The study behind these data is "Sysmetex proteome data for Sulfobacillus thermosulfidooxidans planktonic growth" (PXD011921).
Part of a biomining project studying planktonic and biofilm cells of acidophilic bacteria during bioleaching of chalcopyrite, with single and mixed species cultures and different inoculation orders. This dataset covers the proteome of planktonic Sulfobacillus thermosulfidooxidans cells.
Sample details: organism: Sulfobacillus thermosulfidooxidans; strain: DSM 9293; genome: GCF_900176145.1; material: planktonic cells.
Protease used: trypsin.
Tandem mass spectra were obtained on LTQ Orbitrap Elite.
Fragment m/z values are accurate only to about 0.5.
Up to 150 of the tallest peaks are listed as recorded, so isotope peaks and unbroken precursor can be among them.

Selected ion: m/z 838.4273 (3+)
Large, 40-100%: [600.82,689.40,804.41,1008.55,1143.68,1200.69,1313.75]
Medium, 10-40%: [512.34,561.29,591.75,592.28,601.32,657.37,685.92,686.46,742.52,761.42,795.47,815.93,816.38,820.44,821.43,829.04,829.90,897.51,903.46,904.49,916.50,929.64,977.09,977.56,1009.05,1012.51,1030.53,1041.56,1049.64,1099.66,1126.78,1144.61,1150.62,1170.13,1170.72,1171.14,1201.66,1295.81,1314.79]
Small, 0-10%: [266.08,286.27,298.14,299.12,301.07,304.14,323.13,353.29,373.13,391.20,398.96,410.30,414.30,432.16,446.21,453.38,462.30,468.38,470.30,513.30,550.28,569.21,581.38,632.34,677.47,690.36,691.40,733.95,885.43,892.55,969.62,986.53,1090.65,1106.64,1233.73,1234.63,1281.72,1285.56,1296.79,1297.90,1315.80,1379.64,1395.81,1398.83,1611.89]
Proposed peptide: TLPSVWQAFIGLPAEVDGAEQER
Estimated confidence: 0.99
Competing matches: n/a
Modified residues: none | Elemental formula: C113H173N29O36 | Precursor error: +0.1 ppm | Intensity explained: 55% | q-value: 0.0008
Marked peaks: y11++ or b11++ (600.82) | b12 or y12 (1313.75) | b11 or y11 (1200.69) | y7 (804.41) | y6 (689.40) | b10 (1143.68) | y18++ (1008.55) | y15++ (815.93) | y13++ (685.92) | y4 (561.29) | y14++ (742.52) | b22++ (1170.13) | b12-H2O (1295.81) | b9 (1030.53) | y8 (903.46) | b9-H2O (1012.51) | b10 iso1 (1144.61) | b19++ (977.09) | b7-NH3 (795.47) | y12++ or b12++ (657.37) | b20++ (1041.56) | y8 iso1 (904.49) | y3 (432.16) | y5 (632.34) | y6 iso1 (690.36) | y8-H2O (885.43) | y2-H2O (286.27) | y3-H2O (414.30) | y2 (304.14)